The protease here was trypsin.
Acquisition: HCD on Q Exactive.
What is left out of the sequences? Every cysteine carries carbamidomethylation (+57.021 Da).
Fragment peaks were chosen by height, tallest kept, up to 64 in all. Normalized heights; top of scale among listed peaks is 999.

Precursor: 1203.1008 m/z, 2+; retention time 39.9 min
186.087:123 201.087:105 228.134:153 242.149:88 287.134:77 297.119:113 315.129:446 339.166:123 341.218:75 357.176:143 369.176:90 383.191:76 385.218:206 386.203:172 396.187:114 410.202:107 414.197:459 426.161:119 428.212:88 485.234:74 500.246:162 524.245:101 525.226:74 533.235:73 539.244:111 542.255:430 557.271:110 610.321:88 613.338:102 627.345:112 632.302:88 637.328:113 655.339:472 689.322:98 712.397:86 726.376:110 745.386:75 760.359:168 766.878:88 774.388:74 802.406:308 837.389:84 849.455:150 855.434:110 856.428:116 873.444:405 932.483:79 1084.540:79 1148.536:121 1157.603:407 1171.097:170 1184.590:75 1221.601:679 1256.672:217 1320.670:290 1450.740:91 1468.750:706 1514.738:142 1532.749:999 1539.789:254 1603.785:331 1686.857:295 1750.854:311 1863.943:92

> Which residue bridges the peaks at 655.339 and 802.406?
They sit 147.067 apart, and that matches phenylalanine (F) (residue mass 147.068).

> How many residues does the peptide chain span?
22 residues.

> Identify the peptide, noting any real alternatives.
1) GGAEVQIFAPDVPQM(ox)HVIDHTK [very strong, 99%]

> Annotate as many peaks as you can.
y13 1532.75 | y13-CH4SO 1468.75 | y10 1221.60 | b7 655.34 | b5 414.20 | b4 315.13 | b6 542.26 | y10-CH4SO 1157.60 | b9 873.44 | y14 1603.79 | y15 1750.85 | b8 802.41 | y15-CH4SO 1686.86 | y11 1320.67 | y14-CH4SO 1539.79 | y11-CH4SO 1256.67 | y3 385.22 | a5 386.20 | precursor-CH4SO^2 1171.10 | y4 500.25 | int VQ 228.13 | y7 849.46 | int EVQ 357.18 | y13-H2O 1514.74 | b3 186.09 | int EVQ-H2O 339.17 | b5-H2O 396.19 | b7-H2O 637.33 | b4-H2O 297.12 | a7 627.35 | b9-H2O 855.43 | int AE 201.09 | b6-H2O 524.25 | y16 1863.94 | int QI 242.15 | int AEVQ 428.21 | y13^2 766.88 | y6 712.40 | a4 287.13 | int APDV 383.19 | b12 1184.59 | int VQI 341.22 | b6-NH3 525.23

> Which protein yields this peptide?
Glutamine amidotransferase-like class 1 domain-containing protein 3, mitochondrial (GATD3, P0DPI2), residues 73 to 94.

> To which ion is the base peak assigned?
That's y13 at m/z 1532.749, in other words the last 13 residues (PDVPQMHVIDHTK), charge 1+.